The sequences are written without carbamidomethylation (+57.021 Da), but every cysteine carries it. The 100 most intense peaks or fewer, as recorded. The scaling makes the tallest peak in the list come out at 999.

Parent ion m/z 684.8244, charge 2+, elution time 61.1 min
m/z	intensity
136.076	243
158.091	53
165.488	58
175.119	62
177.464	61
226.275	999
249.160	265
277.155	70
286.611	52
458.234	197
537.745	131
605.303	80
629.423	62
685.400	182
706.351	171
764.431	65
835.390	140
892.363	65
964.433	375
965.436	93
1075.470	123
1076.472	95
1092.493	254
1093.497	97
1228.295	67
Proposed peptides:
#1 YLQEETFPGER | 0.99
Protein: Fatty acid photodecarboxylase, chloroplastic (FAP, A8JHB7)
Residues: 505-515
Taxon: Chlamydomonas reinhardtii
Stretches of unproven order: Y1-L2, P8-E10
Fragment ions: [(175.119, "y1"), (458.234, "y4"), (605.303, "y5"), (706.351, "y6"), (835.390, "y7"), (964.433, "y8"), (1092.493, "y9"), (277.155, "b2"), (158.091, "y1-NH3"), (1075.470, "y9-NH3"), (537.745, "y9-H2O++"), (249.160, "a2"), (136.076, "Y immonium"), (965.436, "y8 iso1"), (1076.472, "y9-NH3 iso1"), (1093.497, "y9 iso1")]

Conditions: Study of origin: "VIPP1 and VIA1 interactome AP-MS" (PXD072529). The study's record names Synechocystis sp. PCC 6803 and Chlamydomonas reinhardtii. Conditions of this sample: extract: co-immunoprecipitation eluate, in-gel trypsin digest. Proteolysis was carried out with trypsin. Method used for fragmentation: HCD.